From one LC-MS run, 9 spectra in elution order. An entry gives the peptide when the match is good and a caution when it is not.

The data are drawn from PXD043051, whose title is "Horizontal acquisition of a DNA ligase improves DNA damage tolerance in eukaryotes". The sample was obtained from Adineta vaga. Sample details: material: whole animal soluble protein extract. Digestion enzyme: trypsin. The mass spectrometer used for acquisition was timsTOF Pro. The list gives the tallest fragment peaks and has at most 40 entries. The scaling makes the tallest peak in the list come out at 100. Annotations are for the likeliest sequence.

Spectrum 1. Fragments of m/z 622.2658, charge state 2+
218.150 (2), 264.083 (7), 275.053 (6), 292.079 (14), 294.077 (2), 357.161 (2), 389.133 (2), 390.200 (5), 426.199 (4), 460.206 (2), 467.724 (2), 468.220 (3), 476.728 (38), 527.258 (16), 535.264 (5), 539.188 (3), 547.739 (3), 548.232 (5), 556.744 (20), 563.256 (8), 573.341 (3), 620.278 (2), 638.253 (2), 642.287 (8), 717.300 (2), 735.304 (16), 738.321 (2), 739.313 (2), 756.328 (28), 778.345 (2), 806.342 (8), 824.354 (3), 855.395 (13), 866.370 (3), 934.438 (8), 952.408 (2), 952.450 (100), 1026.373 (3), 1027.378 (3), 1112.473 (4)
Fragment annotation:
* 218.150 = y2 +AK
* 390.200 = y4 +GD
* 527.258 = y5 +H
* 642.287 = y6 +D
* 756.328 = y7 +N
* 855.395 = y8 +V
* 952.450 = y9 +P
* 476.728 = y9^2+
* 1112.473 = y10 +C[Carbamidomethyl]
* 556.744 = y10^2+
* 292.079 = b2 +MC[Carbamidomethyl]
* 389.133 = b3 +P
* 1026.373 = b9
* 738.321 = y7-H2O
* 934.438 = y9-H2O
* 467.724 = y9-H2O^2+
* 547.739 = y10-H2O^2+
* 548.232 = y10-NH3^2+
* 264.083 = a2
* 357.161 = int. C[Carbamidomethyl]PV
* 426.199 = int. PVND
* 563.256 = int. PVNDH
* 620.278 = int. PVNDHG
* 1027.378 = b9 iso1
Likeliest peptide: MC[Carbamidomethyl]PVNDHGDAK
Confidence: 75%
Other possibilities: none of these (confidence 25%)

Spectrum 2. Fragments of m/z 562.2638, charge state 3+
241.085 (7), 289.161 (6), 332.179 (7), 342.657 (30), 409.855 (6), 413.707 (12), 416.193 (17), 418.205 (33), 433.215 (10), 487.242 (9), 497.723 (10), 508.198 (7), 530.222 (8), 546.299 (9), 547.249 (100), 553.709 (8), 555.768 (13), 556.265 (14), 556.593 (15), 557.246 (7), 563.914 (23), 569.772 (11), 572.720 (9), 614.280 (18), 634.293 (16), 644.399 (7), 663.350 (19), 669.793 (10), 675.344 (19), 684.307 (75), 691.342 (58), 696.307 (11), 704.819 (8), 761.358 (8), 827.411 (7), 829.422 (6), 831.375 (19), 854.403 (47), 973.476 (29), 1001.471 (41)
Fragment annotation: nothing assigned
Likeliest peptide: unassigned

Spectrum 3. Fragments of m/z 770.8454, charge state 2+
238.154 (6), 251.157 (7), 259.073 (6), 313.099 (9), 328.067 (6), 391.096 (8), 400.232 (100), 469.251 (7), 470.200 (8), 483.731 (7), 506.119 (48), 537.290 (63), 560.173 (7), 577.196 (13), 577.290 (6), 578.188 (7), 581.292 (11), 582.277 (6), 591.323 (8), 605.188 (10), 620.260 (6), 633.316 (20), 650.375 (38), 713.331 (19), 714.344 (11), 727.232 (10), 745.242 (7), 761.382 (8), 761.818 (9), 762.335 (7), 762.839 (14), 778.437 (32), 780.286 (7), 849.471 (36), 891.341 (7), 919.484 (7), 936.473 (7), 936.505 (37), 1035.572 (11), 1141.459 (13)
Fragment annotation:
* 400.232 = y4
* 537.290 = y5 +H
* 650.375 = y6 +I
* 1035.572 = y10
* 633.316 = y12^2+ +DD
* 713.331 = y13^2+ +C[Carbamidomethyl]
* 391.096 = b3 +DC[Carbamidomethyl]D
* 506.119 = b4 +D
* 1141.459 = b10
* 762.335 = parent-NH3^2+
Likeliest peptide: DC[Carbamidomethyl]DDAS[Formyl]AKIHPGAR
Confidence: 75%
Other possibilities: DC[Carbamidomethyl]DDASAK[Formyl]IHPGAR (confidence 15%); none of these (confidence 10%)
Localization is not certain.

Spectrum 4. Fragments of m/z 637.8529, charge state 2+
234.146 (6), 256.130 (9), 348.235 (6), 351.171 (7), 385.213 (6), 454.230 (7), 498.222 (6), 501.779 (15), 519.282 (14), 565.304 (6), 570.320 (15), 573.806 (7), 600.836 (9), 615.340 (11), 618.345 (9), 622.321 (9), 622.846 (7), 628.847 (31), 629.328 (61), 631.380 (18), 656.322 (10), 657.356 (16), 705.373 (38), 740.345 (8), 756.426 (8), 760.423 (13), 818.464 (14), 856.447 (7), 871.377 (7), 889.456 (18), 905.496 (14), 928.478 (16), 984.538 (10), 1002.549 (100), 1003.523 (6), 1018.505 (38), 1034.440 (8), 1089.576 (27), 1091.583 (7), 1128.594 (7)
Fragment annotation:
* 234.146 = y2 +SK
* 519.282 = y5 +GDI
* 618.345 = y6 +V
* 705.373 = y7 +S
* 818.464 = y8 +L
* 905.496 = y9 +S
* 1002.549 = y10 +P
* 501.779 = y10^2+
* 1089.576 = y11 +S
* 570.320 = b5
* 657.356 = b6 +S
* 756.426 = b7 +V
* 928.478 = b9 +GD
* 1128.594 = b11 +IS
* 984.538 = y10-H2O
* 256.130 = b2-NH3
* 628.847 = parent-H2O^2+
Likeliest peptide: K[Carbamidomethyl]SPSLSVGDISK
Confidence: 60%
Other possibilities: [Carbamidomethyl]-KSPSLSVGDISK (confidence 15%); none of these (confidence 25%)
Localization is not certain.

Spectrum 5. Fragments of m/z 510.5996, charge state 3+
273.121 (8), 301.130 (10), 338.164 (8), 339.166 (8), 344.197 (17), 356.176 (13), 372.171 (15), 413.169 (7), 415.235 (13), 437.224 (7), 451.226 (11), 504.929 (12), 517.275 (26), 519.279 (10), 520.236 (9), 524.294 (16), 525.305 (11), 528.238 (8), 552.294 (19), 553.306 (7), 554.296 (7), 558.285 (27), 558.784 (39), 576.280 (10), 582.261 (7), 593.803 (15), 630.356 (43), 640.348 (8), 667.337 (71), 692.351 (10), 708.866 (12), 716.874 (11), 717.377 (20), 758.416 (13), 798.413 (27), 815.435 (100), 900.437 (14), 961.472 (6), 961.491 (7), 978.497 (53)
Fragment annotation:
* 517.275 = y4
* 630.356 = y5 +I
* 758.416 = y6 +Q
* 815.435 = y7 +G
* 978.497 = y8 +Y
* 558.285 = y9^2+ +H
* 593.803 = y10^2+ +A
* 667.337 = y11^2+ +F
* 716.874 = y12^2+ +V
* 344.197 = b3 +PVF
* 415.235 = b4 +A
* 552.294 = b5 +H
* 900.437 = b8 +YGQ
* 273.121 = y2-NH3
* 798.413 = y7-NH3
* 961.472 = y8-NH3
* 504.929 = parent-NH3^3+
* 301.130 = int. HY
Likeliest peptide: PVFAHYGQINIDR
Confidence: 99%
Molecular formula: C70H104N20O19
Cleavages seen: 9 of 12

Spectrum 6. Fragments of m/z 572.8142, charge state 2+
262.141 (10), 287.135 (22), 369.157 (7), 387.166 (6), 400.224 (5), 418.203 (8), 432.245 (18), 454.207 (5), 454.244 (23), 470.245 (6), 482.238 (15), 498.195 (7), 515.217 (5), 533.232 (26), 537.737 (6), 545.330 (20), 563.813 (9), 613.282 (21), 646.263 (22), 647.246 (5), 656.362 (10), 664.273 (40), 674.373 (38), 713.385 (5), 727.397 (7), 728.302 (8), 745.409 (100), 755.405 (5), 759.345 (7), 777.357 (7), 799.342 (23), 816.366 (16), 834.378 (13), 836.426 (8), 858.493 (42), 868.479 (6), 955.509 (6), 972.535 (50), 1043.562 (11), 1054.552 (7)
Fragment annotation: nothing assigned
Likeliest peptide: no peptide assigned

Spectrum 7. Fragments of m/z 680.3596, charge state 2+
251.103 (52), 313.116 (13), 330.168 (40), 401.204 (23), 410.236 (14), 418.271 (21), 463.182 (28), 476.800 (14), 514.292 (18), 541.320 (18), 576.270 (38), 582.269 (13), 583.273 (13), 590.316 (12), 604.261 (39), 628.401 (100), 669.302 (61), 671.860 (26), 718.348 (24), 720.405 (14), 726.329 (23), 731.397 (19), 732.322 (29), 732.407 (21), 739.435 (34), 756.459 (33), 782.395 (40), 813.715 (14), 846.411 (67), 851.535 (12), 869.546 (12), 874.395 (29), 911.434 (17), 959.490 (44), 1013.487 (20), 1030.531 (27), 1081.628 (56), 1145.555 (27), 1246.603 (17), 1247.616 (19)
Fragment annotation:
* 418.271 = y4
* 628.401 = y6 +PL
* 756.459 = y7 +Q
* 869.546 = y8 +L
* 476.800 = y9^2+ +T[Dehydrated]
* 1081.628 = y10 +E
* 541.320 = y10^2+
* 604.261 = b5
* 732.322 = b6 +Q
* 1013.487 = b9 +PLA
* 739.435 = y7-NH3
* 851.535 = y8-H2O
* 251.103 = a2
* 576.270 = a5
* 671.860 = parent-NH3^2+
Likeliest peptide: DYET[Dehydrated]LQPLAISK
Confidence: 60%
Other possibilities: DYE[Dehydrated]TLQPLAISK (confidence 25%); none of these (confidence 15%)
Localization is not certain.

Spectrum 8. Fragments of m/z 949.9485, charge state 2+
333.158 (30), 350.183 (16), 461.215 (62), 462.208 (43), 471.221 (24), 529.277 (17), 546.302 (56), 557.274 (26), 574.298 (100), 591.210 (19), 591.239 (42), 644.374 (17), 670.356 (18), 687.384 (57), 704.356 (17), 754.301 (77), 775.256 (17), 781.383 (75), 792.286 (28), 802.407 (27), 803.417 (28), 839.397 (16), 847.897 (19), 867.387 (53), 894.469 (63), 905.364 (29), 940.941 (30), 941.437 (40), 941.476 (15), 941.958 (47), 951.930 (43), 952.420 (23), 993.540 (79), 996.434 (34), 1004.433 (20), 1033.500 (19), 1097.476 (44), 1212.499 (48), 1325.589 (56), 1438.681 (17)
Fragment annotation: nothing assigned
Likeliest peptide: no confident match

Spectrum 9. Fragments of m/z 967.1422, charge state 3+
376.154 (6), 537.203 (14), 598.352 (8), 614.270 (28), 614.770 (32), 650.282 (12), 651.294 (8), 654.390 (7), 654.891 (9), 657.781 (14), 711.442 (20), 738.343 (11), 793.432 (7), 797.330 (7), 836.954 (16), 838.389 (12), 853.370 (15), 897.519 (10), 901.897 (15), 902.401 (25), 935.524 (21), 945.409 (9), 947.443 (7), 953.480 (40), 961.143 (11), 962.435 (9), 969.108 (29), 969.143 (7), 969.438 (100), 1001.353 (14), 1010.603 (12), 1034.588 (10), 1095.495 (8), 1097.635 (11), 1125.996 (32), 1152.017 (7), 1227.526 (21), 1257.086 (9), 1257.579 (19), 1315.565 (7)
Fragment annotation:
* 738.343 = y6
* 853.370 = y7 +D
* 1227.526 = y10 +PNY
* 614.270 = y10^2+
* 657.781 = y11^2+ +S
* 901.897 = y15^2+
* 945.409 = y16^2+ +S
* 598.352 = b6
* 711.442 = b7 +I
* 897.519 = b8 +W
* 1010.603 = b9 +L
* 1097.635 = b10 +S
* 654.390 = b12^2+ +PI
* 793.432 = b14^2+ +YD
* 836.954 = b15^2+ +S
* 1257.086 = y21-NH3^2+
* 961.143 = parent-H2O^3+
* 614.770 = y10^2+ iso1
* 654.891 = b12^2+ iso1
* 902.401 = y15^2+ iso1
* 1257.579 = y21-NH3^2+ iso1
Likeliest peptide: KLGADIIWLSPIYDSPNYDN[Deamidated]GYDIR
Confidence: 80%
Other possibilities: none of these (confidence 20%)